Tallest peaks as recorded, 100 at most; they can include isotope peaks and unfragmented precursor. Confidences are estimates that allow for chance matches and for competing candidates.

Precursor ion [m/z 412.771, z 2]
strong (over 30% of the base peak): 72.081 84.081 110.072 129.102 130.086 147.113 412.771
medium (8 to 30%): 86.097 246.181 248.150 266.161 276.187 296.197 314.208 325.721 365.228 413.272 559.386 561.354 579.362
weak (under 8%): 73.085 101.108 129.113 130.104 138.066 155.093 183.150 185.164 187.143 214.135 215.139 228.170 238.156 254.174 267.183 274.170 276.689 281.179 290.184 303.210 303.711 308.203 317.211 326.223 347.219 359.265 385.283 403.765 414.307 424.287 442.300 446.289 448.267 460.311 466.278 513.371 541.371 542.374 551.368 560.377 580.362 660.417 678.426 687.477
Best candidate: HKVTLVK (0.99)
Modified residues: none
Molecular formula: C38H69N11O9
Source protein: Uncharacterized protein (DPMN_117771, A0A9D4JPL9)
Precursor neutral mass: 823.527 Da
Order taken from the database: none
Ions assigned:
72.081,immonium V
73.085,immonium V M+1
84.081,immonium K-NH3
86.097,immonium L/I
101.108,immonium K
110.072,immonium H
129.102,y1-H2O
130.086,y1-NH3
130.104,y1-H2O M+1
147.113,y1
187.143,int. TL-CO
215.139,int. TL
228.170,y2-H2O
246.181,y2
248.150,b2-H2O
266.161,b2
281.179,b5-H2O++
290.184,b5++
296.197,int. VTL-H2O
314.208,int. VTL
347.219,b3-H2O
359.265,y3
365.228,b3
403.765,parent-H2O++
412.771,parent++
413.272,parent++ M+1
442.300,y4-H2O
448.267,b4-H2O
460.311,y4
466.278,b4
541.371,y5-H2O
542.374,y5-H2O M+1
551.368,a5
559.386,y5
561.354,b5-H2O
579.362,b5
580.362,b5 M+1
660.417,b6-H2O
678.426,b6
687.477,y6

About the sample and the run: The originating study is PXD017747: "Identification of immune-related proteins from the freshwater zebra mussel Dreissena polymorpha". The sample under study is from Dreissena polymorpha. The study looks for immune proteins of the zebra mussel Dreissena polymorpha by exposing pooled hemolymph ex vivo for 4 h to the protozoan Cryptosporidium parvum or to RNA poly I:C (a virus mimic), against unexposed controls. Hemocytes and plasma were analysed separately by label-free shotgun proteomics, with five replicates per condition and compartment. Proteolytic enzyme: trypsin. What were the spectra measured on? Q Exactive HF.